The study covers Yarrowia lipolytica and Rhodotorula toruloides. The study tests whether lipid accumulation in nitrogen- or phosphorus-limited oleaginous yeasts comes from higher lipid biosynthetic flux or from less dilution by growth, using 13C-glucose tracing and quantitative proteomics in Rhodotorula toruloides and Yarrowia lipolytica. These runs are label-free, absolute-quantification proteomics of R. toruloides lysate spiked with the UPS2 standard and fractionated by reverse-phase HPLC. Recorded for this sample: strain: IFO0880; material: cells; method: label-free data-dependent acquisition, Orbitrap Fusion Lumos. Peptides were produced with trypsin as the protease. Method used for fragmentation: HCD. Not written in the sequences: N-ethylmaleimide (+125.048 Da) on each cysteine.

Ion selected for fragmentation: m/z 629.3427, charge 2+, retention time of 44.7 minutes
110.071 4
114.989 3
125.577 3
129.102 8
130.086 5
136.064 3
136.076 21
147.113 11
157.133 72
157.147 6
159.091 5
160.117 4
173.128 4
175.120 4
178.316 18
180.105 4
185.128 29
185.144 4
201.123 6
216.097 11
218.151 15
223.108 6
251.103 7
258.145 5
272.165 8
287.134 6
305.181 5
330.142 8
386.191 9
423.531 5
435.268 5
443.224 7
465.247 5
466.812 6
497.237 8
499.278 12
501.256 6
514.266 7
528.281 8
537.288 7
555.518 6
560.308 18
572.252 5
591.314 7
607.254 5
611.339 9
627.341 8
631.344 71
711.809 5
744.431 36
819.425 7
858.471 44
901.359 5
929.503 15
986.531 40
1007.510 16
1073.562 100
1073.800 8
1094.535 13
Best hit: ALSGANIANEVAK - firm
Chemical formula: C53H92N16O19
Monoisotopic mass: 1256.6725 Da
Backbone bonds with an ion: 9 of 12
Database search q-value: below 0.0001
Order not fixed by the main ion series: A1-L2, N9-V11
Labelled peaks: y1 = 147.11 | y2 = 218.15 | y5 = 560.31 | y6 = 631.34 | y7 = 744.43 | y8 = 858.47 | y9 = 929.50 | y9++ = 465.25 | y10 = 986.53 | y11 = 1073.56 | y11++ = 537.29 | b2 = 185.13 | b3 = 272.17 | b6 = 514.27 | b7 = 627.34 | y1-H2O = 129.10 | y1-NH3 = 130.09 | y2-NH3 = 201.12 | y11-H2O++ = 528.28 | b6-NH3 = 497.24 | b12-NH3 = 1094.54 | a2 = 157.13 | internal SGA = 216.10 | internal LSG = 258.15 | internal SGAN = 330.14